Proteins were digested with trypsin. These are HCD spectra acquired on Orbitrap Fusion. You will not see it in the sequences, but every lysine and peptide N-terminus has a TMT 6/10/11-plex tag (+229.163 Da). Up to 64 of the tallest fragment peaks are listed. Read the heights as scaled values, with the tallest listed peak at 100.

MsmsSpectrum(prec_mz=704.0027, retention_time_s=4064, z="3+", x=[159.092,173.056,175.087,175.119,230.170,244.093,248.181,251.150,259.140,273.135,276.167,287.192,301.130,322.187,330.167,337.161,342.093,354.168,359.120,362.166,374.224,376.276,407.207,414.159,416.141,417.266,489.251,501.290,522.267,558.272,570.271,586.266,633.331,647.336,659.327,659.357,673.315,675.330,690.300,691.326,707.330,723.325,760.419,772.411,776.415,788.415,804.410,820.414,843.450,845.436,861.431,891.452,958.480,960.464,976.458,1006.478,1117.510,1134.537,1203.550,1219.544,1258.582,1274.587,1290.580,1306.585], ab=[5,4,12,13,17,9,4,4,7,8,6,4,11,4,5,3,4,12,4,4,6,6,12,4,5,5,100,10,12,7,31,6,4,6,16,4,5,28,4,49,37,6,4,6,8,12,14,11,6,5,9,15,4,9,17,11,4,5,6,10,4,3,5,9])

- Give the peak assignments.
  y1 +R 175.119, y2 +T 276.167, y3 +M 407.207, y4 +Y 570.271, y5 +H 707.330, y5^2+ 354.168, y6 +I 820.414, y7 +A 891.452, y8 +D 1006.478, y9 +Q 1134.537, y11 +GD 1306.585, b1 +G 287.192, b2 +S 374.224, b3 +D 489.251, b4 +W(+15.99) 691.326, b5 +L 804.410, b6 +G 861.431, b7 +D 976.458, b9 +QD 1219.544, b10 +A 1290.580, y2-NH3 259.140, y5-NH3 690.300, y9-NH3 1117.510, b4-H2O 673.315, a5 776.415, int. GD 173.056, int. DQ 244.093, int. IH 251.150, int. HY-CO 273.135, int. HY 301.130, int. AIH 322.187, int. DQD 359.120, int. GDQD 416.141, immonium W 159.092, cleaved tag 230.170

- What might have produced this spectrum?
  GSDW(+15.99)LGDQDAIHYMTR
Confidence in the match: 99%